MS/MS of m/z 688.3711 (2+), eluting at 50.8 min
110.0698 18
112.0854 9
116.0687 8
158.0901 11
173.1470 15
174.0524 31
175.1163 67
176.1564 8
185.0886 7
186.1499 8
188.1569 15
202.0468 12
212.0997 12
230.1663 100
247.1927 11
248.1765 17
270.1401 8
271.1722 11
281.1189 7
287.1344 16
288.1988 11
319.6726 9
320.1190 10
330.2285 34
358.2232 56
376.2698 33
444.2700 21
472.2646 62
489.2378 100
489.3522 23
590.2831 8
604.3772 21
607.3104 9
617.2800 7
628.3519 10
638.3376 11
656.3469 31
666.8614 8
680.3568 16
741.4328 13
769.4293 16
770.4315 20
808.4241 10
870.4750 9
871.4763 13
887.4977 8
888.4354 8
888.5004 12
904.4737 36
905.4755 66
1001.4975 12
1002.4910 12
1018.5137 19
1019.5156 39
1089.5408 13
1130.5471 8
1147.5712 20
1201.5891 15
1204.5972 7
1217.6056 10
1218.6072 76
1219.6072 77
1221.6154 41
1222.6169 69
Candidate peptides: {"[TMT6plex]-QNPSITW[Dioxidation]IR": "highly likely"}
Elemental formula: C58[13C]4H99N16[15N]O18; Monoisotopic mass: 1374.7459 Da; Cleavages seen: 7 of 8; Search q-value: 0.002; Organism: Mus musculus; Observed mass: 1374.728 Da; Stretches of unproven order: P3-S4
Interpreted peaks:
110.0698 18 n/a
112.0854 9 imm(R-NH3)
116.0687 8 n/a
158.0901 11 y1-NH3
173.1470 15 n/a
174.0524 31 n/a
175.1163 67 y1
176.1564 8 n/a
185.0886 7 n/a
186.1499 8 n/a
188.1569 15 n/a
202.0468 12 n/a
212.0997 12 n/a
230.1663 100 whole tag
247.1927 11 n/a
248.1765 17 n/a
270.1401 8 n/a
271.1722 11 y2-NH3
281.1189 7 n/a
287.1344 16 n/a
288.1988 11 y2
319.6726 9 n/a
320.1190 10 n/a
330.2285 34 a1
358.2232 56 b1
376.2698 33 n/a
444.2700 21 a2
472.2646 62 b2
489.2378 100 y3-NH3
489.3522 23 n/a
590.2831 8 y4-NH3
604.3772 21 n/a
607.3104 9 y4
617.2800 7 internal PSITW[Dioxidation]
628.3519 10 a4
638.3376 11 b4-H2O
656.3469 31 b4
666.8614 8 n/a
680.3568 16 n/a
741.4328 13 a5
769.4293 16 b5
770.4315 20 n/a
808.4241 10 n/a
870.4750 9 b6
871.4763 13 n/a
887.4977 8 n/a
888.4354 8 n/a
888.5004 12 n/a
904.4737 36 y7
905.4755 66 n/a
1001.4975 12 y8-NH3
1002.4910 12 n/a
1018.5137 19 y8
1019.5156 39 n/a
1089.5408 13 n/a
1130.5471 8 n/a
1147.5712 20 n/a
1201.5891 15 n/a
1204.5972 7 n/a
1217.6056 10 n/a
1218.6072 76 n/a
1219.6072 77 n/a
1221.6154 41 n/a
1222.6169 69 n/a

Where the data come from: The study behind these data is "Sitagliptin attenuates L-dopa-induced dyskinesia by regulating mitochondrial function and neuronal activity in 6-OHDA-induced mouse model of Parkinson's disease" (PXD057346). Organism: Mus musculus. Sample conditions: run type: fraction series; material: striatum; mixed conditions: vehicle + L-dopa and sitagliptin + L-dopa; fraction: fraction 01. Protease: trypsin. Mass spectrometer: Orbitrap Exploris 240. Fragmentation method: HCD.